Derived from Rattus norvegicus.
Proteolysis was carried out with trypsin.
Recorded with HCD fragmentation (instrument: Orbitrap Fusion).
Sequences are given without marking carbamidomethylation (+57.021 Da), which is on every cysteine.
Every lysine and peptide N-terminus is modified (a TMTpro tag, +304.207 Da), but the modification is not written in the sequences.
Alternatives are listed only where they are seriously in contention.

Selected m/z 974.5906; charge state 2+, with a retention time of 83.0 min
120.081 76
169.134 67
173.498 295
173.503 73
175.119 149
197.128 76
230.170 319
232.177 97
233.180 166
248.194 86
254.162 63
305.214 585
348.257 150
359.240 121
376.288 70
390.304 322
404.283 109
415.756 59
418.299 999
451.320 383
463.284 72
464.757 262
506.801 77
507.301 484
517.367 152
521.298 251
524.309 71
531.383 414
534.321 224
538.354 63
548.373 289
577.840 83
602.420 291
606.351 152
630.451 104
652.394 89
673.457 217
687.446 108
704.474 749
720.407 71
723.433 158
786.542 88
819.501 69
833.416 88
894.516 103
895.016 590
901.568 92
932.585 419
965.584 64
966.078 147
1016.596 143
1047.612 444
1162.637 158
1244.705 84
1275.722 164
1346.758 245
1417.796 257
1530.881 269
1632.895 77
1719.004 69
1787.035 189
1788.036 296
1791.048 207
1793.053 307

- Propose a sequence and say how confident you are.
  1. LLAAIDDIDRPK (very strong, 99%)

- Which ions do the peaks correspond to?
  - 418.30: b_1
- 704.47: y_3
- 305.21: cleaved tag
- 1047.61: y_6
- 932.59: y_5
- 531.38: b_2
- 451.32: y_1
- 390.30: a_1
- 602.42: b_3
- 548.37: y_2
- 1530.88: y_11
- 1417.80: y_10
- 1346.76: y_9
- 673.46: b_4
- 1275.72: y_8
- 1162.64: y_7
- 966.08: prec-NH3++
- 1016.60: b_7
- 687.45: y_3-NH3
- 901.57: b_6
- 786.54: b_5
- 1244.71: b_9
- 524.31: y_6++
- 819.50: y_4
- 965.58: prec-H2O++
- 254.16: int(RP)

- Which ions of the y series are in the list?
  y1, y2, y3, y4, y5, y6, y7, y8, y9, y10 and y11.

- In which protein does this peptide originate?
  Syndetin (Vps50, F1LSG8), residues 952 to 963 (not unique: other genes encoding it, 2).